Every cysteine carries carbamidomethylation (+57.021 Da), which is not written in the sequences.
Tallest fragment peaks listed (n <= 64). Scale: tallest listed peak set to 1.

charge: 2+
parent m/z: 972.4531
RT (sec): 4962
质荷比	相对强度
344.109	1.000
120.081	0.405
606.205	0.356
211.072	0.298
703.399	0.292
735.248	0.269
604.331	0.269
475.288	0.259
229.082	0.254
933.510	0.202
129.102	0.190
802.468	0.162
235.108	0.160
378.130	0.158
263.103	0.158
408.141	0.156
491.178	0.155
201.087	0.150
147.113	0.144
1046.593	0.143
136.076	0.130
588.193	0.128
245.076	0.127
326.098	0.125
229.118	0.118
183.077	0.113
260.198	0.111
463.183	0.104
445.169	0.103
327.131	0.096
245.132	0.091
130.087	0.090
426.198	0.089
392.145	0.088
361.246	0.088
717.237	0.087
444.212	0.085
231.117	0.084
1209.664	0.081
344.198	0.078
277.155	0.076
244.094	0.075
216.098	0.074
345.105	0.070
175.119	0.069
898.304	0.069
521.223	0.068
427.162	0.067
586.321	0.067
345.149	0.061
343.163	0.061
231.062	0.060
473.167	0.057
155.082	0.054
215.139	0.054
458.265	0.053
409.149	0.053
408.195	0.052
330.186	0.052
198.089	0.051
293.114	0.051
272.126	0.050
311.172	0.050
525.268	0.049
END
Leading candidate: [+42.0106]-ADDFDEYLMVVENTIK (90%)
Modified residues: acetylation on the N-terminus
Elemental formula: C86H130N18O31S
Precursor mass error: +2.4 ppm
Cleavages seen: 14 of 15
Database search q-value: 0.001
Measured neutral mass: 1942.892 Da
Stretches of unproven order: A1-D2
Interpreted peaks: 147.113 y1 | 260.198 y2 | 361.246 y3 | 475.288 y4 | 604.331 y5 | 703.399 y6 | 802.468 y7 | 933.510 y8 | 1046.593 y9 | 1209.664 y10 | 229.082 b2 | 344.109 b3 | 491.178 b4 | 606.205 b5 | 735.248 b6 | 898.304 b7 | 129.102 y1-H2O | 130.087 y1-NH3 | 458.265 y4-NH3 | 586.321 y5-H2O | 211.072 b2-H2O | 326.098 b3-H2O | 473.167 b4-H2O | 588.193 b5-H2O | 717.237 b6-H2O | 201.087 a2 | 463.183 a4 | 198.089 int(NT-H2O) | 215.139 int(TI) | 216.098 int(NT) | 229.118 int(VE) | 231.062 int(DD) | 231.117 int(MV) | 235.108 int(DF-CO) | 244.094 int(EN) | 245.076 int(DE) | 245.132 int(LM) | 263.103 int(DF) | 277.155 int(YL) | 293.114 int(EY) | 330.186 int(MVV) | 343.163 int(VEN) | 378.130 int(DDF) | 392.145 int(FDE) | 408.141 int(DEY) | 408.195 int(YLM) | 444.212 int(VENT) | 521.223 int(DEYL) | 120.081 imm(F) | 136.076 imm(Y)

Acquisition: The proteins had been digested by trypsin. Setup: Q Exactive, HCD.